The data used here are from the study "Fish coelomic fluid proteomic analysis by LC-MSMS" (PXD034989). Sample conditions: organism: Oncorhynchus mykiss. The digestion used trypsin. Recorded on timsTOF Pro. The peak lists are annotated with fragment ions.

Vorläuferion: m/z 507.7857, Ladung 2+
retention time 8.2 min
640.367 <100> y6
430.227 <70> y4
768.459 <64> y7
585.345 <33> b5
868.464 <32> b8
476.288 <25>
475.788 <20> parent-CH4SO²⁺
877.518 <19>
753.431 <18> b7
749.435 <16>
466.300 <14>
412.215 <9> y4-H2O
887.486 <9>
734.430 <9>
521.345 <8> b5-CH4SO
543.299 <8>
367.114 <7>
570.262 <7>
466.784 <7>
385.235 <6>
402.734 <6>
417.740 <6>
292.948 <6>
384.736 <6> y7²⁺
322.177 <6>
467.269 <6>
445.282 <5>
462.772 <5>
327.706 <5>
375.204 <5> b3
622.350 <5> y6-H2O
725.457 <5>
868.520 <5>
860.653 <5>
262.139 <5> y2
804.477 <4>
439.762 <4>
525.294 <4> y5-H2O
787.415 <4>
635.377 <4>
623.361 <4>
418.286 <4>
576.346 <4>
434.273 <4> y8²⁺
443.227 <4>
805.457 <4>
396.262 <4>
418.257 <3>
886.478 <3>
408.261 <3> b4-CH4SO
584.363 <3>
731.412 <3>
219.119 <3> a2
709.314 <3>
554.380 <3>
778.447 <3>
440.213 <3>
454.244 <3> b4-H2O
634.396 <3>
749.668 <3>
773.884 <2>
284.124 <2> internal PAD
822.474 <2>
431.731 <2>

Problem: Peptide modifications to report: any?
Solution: Yep: oxidation on M1.

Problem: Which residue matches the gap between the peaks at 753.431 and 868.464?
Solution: The separation is 115.033, consistent with aspartate (D) at residue mass 115.027.

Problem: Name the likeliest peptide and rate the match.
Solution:
1. M(+15.99)VKPLPADK (very high, 98%)

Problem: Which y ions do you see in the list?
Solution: y2, y4, y6, y7 and y8.

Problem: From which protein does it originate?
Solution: Apolipoprotein M (GSONMT00009383001, A0A060XPI6, Oncorhynchus mykiss), residues 204 to 212 (shared; other genes: 1).

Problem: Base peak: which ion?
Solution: mz=640.367; ion=y6; description=the last 6 residues (PLPADK), charge 1+

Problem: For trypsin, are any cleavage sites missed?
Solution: No missed cleavages.